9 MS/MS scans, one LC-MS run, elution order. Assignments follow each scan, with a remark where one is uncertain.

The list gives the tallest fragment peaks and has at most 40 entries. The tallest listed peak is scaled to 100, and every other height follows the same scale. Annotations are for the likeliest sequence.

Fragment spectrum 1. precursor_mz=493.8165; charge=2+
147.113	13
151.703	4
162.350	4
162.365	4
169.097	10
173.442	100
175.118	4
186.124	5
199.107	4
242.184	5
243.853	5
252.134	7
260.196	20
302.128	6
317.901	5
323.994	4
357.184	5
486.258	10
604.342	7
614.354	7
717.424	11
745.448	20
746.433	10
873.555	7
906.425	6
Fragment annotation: y1 +K at 147.113; y2 +I at 260.196; y6 at 745.448; y7 +K at 873.555; b2 +IK at 242.184; y4-H2O at 486.258; y5-H2O at 614.354
Proposed peptide: IKLKEDIK
Probability correct: 70%

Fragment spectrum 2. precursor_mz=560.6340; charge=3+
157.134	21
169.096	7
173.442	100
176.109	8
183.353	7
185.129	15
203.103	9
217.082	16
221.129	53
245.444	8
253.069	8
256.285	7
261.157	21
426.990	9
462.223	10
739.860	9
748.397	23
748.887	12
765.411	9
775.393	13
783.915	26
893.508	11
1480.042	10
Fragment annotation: y2 +NK at 261.157; y6 at 765.411; y7 +K at 893.508; y12++ at 748.397; y13++ +A at 783.915; b2 +IA at 185.129; y12-NH3++ at 739.860; y13-NH3++ at 775.393; a2 at 157.134
Proposed peptide: IATEEDKKVYLENK
Probability correct: 90%
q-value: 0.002; Protein: YaaT-like protein involved in sporulation or related to DNA replication (CD630_35480, Q181E9); Species: Clostridioides difficile; Order taken from the database: T3-K7, V9-E12, N13-K14

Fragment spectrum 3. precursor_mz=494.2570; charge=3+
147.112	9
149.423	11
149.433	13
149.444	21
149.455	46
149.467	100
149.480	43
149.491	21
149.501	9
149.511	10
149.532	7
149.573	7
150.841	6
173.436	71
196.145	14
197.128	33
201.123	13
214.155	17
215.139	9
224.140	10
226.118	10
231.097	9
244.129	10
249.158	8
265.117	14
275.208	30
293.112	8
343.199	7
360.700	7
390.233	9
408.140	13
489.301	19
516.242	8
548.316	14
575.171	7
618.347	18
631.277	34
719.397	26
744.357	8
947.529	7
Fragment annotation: y1 +K at 147.112; y2 +K at 275.208; y3 +D at 390.233; y4 +V at 489.301; y5 +E at 618.347; y6 +T at 719.397; b2-H2O at 224.140; b4-H2O at 516.242; b5-H2O at 631.277; b6-H2O at 744.357; a2 at 214.155; internal-VDK at 343.199; internal-YED at 408.140
Proposed peptide: QIYEDLTEVDKK
Probability correct: 98%
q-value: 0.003; Protein: Transcriptional regulator, RpiR family (CD630_30440, Q184N2); Species: Clostridioides difficile; Order taken from the database: Q1-L6

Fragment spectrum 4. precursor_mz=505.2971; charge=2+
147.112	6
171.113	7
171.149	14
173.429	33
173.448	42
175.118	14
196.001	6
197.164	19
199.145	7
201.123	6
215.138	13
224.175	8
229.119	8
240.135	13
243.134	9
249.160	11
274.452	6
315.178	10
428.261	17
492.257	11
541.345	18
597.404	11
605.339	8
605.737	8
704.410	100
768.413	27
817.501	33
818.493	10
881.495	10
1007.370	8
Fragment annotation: y1 +R at 175.118; y4 +LGM(ox) at 492.257; y5 +I at 605.339; y6 +Y at 768.413; y7 +I at 881.495; y3-CH4SO at 315.178; y4-CH4SO at 428.261; y5-CH4SO at 541.345; y6-CH4SO at 704.410; b2-H2O at 224.175
Proposed peptide: KIYILGM(ox)R
Probability correct: 95%
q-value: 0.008; Protein: Transcriptional regulator, RpiR family (CD630_20480, Q188B6); Species: Clostridioides difficile; Order taken from the database: L5-M7

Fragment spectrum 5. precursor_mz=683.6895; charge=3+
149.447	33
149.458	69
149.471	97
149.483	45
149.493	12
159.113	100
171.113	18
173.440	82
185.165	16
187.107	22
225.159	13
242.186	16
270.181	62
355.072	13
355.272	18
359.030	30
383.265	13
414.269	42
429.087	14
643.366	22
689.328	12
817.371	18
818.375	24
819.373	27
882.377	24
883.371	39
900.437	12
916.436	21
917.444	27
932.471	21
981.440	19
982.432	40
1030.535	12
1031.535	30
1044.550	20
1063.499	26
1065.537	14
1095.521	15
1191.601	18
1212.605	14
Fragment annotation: y3++ +GIK at 159.113; y4 +P at 414.269; y8 at 900.437; y9 +Y at 1063.499; y10 +K at 1191.601; b2 +SV at 187.107; y2-H2O at 242.186
Proposed peptide: SVTDSLGVVKYNDEQPGIK
Probability correct: 90%
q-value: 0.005; Protein: Tryptophan--tRNA ligase (trpS, Q182U4); Species: Clostridioides difficile; Order taken from the database: S1-V2, T3-V9, N12-Q15, G17-K19

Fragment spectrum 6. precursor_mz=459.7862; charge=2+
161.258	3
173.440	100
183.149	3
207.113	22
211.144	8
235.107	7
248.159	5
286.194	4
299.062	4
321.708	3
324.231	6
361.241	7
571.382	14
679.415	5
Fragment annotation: y2 +TK at 248.159; y3 +L at 361.241; y5 +PI at 571.382; y5++ at 286.194; b2 +AY at 235.107; a2 at 207.113
Proposed peptide: AYLPILTK
Probability correct: 90%
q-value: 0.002; Protein: Oxidoreductase with NAD(P)-binding Rossmann-fold domain (CD630_34500, Q180U8); Species: Clostridioides difficile; Order taken from the database: A1-Y2, P4-I5, T7-K8

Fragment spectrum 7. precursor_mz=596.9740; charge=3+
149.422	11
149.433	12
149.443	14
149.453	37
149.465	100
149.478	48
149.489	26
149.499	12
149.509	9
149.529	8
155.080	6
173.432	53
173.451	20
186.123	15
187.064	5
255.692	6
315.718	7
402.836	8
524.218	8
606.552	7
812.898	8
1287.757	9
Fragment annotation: none made
Proposed peptide: not identified

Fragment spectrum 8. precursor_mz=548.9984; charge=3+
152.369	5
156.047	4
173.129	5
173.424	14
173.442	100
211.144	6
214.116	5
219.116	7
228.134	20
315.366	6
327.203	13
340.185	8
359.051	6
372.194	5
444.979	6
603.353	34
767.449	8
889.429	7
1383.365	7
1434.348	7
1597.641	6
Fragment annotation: y6 at 767.449; y10++ at 603.353; b2 +LN at 228.134; b3 +V at 327.203; internal-PLE at 340.185
Proposed peptide: LNVIPLEVPPLRER
Probability correct: 90%
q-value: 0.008; Protein: Transcriptional regulator, sigma-54-dependent (CD630_20920, Q188F9); Species: Clostridioides difficile; Order taken from the database: L1-N2, P5-V8, P9-R14

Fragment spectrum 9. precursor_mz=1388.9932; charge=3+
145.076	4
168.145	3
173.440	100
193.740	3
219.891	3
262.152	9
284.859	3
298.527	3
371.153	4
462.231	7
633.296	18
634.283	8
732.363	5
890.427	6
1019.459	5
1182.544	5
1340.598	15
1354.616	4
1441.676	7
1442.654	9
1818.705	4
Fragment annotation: none made
Proposed peptide: none found

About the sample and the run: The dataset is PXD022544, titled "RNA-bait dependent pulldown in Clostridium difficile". The sample derives from Clostridioides difficile 630. Bait RNAs coupled to adaptor-biotin streptavidin Dynabeads M-270; lysate applied, washed, eluted with LDS sample buffer; LC-MS/MS on Orbitrap Fusion. Sample conditions: strain: 630; material: cell lysate; extract: RNA-bait pull-down eluate (streptavidin beads). For digestion, trypsin was used. Instrument: Orbitrap Fusion (fragmentation by HCD).